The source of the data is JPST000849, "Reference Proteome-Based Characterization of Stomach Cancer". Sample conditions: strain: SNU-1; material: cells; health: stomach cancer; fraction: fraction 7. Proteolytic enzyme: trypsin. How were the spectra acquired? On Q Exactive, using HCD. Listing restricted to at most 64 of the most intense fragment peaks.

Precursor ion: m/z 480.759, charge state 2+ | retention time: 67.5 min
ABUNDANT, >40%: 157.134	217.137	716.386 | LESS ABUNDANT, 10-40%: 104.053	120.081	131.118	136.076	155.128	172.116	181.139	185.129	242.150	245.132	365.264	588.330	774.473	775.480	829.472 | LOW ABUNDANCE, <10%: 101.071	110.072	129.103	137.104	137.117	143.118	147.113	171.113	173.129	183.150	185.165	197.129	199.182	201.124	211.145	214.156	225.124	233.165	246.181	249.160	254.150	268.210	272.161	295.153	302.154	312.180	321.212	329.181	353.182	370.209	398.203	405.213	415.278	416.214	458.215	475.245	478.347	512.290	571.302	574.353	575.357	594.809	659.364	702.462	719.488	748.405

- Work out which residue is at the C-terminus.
  Arginine [R].

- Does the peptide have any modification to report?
  Affirmative: a heavy SILAC label on R8.

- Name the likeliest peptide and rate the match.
  MLGALYMR(+6) - near certain

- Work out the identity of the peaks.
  {"716.386": "y6", "217.137": "a2", "157.134": "int. AL-28", "104.053": "Imm-M", "829.472": "y7", "242.150": "int. LGA", "185.129": "int. AL", "181.139": "y1", "588.330": "y4", "136.076": "Imm-Y", "245.132": "b2", "475.245": "y3", "302.154": "b3", "659.364": "y5", "458.215": "y3-17", "295.153": "y2-17", "143.118": "int. LG-28", "312.180": "y2", "171.113": "int. LG", "405.213": "int. GALY", "571.302": "y4-17"}